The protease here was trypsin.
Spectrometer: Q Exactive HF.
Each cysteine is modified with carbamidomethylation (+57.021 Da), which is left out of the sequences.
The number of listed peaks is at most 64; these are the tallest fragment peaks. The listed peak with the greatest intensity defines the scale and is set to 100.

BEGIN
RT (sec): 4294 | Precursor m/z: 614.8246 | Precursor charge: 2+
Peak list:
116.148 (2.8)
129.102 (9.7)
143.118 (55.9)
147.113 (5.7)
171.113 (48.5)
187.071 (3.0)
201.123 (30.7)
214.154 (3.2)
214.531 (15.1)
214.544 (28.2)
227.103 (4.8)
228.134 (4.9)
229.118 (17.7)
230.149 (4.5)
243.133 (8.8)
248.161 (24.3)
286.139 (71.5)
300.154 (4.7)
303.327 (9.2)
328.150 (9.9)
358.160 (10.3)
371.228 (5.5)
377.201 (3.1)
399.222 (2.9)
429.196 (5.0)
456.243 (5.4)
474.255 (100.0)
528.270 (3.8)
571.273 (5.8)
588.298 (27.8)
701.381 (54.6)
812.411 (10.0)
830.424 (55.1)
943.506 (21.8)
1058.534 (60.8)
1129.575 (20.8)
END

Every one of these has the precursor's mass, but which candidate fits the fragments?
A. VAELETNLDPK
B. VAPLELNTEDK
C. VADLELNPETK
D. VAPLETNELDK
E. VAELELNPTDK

Candidate C. Number of matched b and y ions: 5 for A, 4 for B, 14 for C, 4 for D and 5 for E.

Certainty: confident
What each peak is: 129.102: y1-H2O, 143.118: a2, 147.113: y1, 171.113: b2, 187.071: int AD, 201.123: int DL-CO, 227.103: int PE, 228.134: int LN, 229.118: int DL, 230.149: y2-H2O, 243.133: int LE, 248.161: y2, 286.139: b3, 300.154: int ADL, 328.150: int PET, 358.160: int DLE, 371.228: a4, 377.201: y3, 399.222: b4, 429.196: int ADLE, 456.243: y4-H2O, 474.255: y4, 528.270: b5, 571.273: y5-NH3, 588.298: y5, 701.381: y6, 812.411: y7-H2O, 830.424: y7, 943.506: y8, 1058.534: y9, 1129.575: y10